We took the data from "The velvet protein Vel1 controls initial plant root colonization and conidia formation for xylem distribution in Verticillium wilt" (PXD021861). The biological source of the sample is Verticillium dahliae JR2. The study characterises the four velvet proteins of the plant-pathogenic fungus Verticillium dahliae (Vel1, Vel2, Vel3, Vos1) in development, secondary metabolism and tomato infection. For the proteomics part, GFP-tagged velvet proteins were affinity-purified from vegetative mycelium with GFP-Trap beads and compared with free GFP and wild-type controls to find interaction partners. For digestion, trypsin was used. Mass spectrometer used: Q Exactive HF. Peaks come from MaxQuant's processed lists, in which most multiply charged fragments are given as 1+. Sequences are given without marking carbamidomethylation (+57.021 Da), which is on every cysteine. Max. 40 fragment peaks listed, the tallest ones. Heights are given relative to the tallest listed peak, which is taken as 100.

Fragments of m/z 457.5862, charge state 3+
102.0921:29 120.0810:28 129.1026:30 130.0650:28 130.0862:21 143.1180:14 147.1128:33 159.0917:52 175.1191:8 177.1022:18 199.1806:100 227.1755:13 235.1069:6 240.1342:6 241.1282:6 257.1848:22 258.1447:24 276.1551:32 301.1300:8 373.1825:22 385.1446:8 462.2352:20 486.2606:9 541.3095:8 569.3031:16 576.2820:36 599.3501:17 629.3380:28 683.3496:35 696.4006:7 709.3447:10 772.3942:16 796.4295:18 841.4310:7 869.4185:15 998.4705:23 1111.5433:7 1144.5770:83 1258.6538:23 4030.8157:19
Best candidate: LITRDPVNWEK
ID confidence: very strong
Could also be: nothing close
Molecular formula: C62H99N17O18
Mass error: +1.0 ppm
Intensity explained: 62%
Backbone bonds with an ion: 8 of 10
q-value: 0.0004
Measured neutral mass: 1369.737 Da
Order not fixed by the main ion series: T3-D5
Peak labels: 147.1128 y1, 276.1551 y2, 462.2352 y3, 576.2820 y4, 772.3942 y6, 1144.5770 y9, 629.3380 y10 2+, 227.1755 b2, 599.3501 b5, 696.4006 b6, 129.1026 y1-H2O, 130.0862 y1-NH3, 258.1447 y2-H2O, 869.4185 y7-H2O, 199.1806 a2, 301.1300 internal NW, 373.1825 internal TRD, 159.0917 Imm-W